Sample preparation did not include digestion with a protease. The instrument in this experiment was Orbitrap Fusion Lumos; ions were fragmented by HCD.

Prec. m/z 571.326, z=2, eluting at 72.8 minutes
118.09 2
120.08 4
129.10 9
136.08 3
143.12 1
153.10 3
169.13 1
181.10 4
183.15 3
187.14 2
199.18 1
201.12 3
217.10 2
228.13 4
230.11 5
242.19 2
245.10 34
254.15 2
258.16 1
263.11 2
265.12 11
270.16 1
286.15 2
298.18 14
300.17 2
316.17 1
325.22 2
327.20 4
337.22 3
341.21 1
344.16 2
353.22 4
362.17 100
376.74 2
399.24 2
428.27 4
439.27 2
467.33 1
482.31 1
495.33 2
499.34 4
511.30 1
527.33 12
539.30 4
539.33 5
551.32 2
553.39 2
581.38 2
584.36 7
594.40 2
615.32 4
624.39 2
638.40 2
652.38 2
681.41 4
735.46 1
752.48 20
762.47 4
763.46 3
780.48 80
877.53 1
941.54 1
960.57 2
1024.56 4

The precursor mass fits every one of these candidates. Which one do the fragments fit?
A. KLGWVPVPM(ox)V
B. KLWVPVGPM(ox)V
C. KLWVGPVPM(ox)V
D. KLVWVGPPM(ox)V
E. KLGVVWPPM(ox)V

C: KLWVGPVPM(ox)V.

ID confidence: very strong, 99%
Ions assigned: y1 (118.09), y2-CH4SO (201.12), int. PM(ox)-CO (217.10), b2 (242.19), int. PM(ox) (245.10), int. VGP (254.15), int. WV-CO (258.16), y2 (265.12), int. WV (286.15), y3-CH4SO (298.18), int. LW (300.17), b6 2+ (341.21), y3-H2O (344.16), int. VGPV (353.22), y3 (362.17), int. LWV (399.24), b3 (428.27), b8 2+ (439.27), a4 (499.34), b4 (527.33), prec-CH4SO 2+ (539.33), y6-CH4SO (551.32), b5 (584.36), y6 (615.32), b6 (681.41), a7 (752.48), b7-H2O (762.47), b7-NH3 (763.46), b7 (780.48), b8 (877.53), b9-CH4SO (960.57), b9 (1024.56)